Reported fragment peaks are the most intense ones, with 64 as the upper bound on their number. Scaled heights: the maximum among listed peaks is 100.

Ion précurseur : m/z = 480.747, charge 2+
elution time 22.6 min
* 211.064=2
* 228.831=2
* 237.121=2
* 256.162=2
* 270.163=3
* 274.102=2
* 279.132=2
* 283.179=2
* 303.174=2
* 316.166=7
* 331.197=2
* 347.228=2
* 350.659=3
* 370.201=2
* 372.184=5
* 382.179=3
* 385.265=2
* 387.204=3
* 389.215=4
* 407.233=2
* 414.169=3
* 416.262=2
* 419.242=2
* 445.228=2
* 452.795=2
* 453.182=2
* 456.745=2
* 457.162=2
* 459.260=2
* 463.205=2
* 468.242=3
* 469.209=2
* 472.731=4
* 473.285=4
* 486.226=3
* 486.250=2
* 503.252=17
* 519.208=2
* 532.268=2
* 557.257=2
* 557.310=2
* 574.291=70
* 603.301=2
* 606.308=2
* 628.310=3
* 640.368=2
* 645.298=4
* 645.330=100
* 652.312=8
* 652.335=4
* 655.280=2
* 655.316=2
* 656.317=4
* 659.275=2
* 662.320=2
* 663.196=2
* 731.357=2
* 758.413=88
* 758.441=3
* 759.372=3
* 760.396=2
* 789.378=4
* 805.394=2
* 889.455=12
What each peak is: 389.215 -> y3, 503.252 -> y4, 574.291 -> y5, 645.330 -> y6, 758.413 -> y7, 889.455 -> y8, 445.228 -> y8++, 316.166 -> b3, 387.204 -> b4, 372.184 -> y3-NH3, 486.226 -> y4-NH3, 557.257 -> y5-NH3, 279.132 -> y5-NH3++, 628.310 -> y6-NH3
Best hit: AMLAANVDR
Estimated confidence: 99%
PTMs: none; Chemical formula: C39H69N13O13S; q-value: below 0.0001; Protein's organism: Caulobacter vibrioides; Measured neutral mass: 959.479 Da; Order taken from the database: V7-R9

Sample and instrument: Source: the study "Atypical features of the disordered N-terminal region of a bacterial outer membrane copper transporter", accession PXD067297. The biological material was derived from Caulobacter vibrioides NA1000. Recorded for this sample: strain: NA1000; medium: PYE. The protein sample was treated with trypsin for digestion. Mass spectrometer: timsTOF Pro.